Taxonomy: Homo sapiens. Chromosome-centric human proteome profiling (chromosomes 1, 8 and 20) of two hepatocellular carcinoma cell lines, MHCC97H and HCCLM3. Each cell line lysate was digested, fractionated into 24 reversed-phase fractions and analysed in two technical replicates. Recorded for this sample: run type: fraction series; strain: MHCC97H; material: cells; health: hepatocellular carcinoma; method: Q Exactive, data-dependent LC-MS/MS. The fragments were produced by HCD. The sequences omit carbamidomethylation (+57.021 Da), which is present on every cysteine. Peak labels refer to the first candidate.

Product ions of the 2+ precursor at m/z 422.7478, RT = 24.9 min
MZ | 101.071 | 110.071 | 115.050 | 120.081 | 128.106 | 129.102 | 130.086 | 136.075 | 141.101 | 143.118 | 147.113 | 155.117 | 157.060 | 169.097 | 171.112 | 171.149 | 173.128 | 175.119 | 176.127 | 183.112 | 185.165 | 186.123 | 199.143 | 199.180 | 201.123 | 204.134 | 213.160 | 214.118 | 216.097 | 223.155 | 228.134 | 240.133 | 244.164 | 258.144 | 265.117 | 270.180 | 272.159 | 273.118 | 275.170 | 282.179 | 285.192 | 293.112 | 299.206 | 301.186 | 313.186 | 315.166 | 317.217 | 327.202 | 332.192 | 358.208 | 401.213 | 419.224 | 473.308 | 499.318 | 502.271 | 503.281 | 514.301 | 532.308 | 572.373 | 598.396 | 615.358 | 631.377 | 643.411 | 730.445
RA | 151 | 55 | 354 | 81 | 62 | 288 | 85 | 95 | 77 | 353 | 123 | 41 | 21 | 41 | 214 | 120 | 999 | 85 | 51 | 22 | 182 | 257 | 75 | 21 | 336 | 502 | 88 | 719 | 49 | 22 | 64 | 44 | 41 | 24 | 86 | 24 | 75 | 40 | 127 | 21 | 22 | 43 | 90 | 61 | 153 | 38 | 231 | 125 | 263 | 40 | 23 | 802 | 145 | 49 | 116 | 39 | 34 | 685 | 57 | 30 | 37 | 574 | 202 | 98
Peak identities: y1 +K = 147.113, y2 +G = 204.134, y3 +A = 275.170, y4 +G = 332.192, y5 +S = 419.224, y6 +I = 532.308, y7 +V = 631.377, y8 +V = 730.445, b1 +[Carbamyl]-A = 115.050, b2 +V = 214.118, b3 +V = 313.186, y1-H2O = 129.102, y1-NH3 = 130.086, y3-NH3 = 258.144, y4-NH3 = 315.166, y5-H2O = 401.213, y6-H2O = 514.301, a2 = 186.123, a3 = 285.192, VV-CO internal = 171.149, IS-CO internal = 173.128, IS-H2O internal = 183.112, VI-CO internal = 185.165, VV internal = 199.143, IS internal = 201.123, VI internal = 213.160, SGA internal = 216.097, SGAG internal = 273.118
Ranking:
1. [Carbamyl]-AVVISGAGK [confident]
Formula: C36H65N11O12
Calculated mass: 843.4814 Da
Precursor mass error: -0.4 ppm
Protein match: Delta(3,5)-Delta(2,4)-dienoyl-CoA isomerase, mitochondrial (ECH1, Q13011)
Protein positions: 104-112
Organism: Homo sapiens
Residues whose order the peaks leave open: none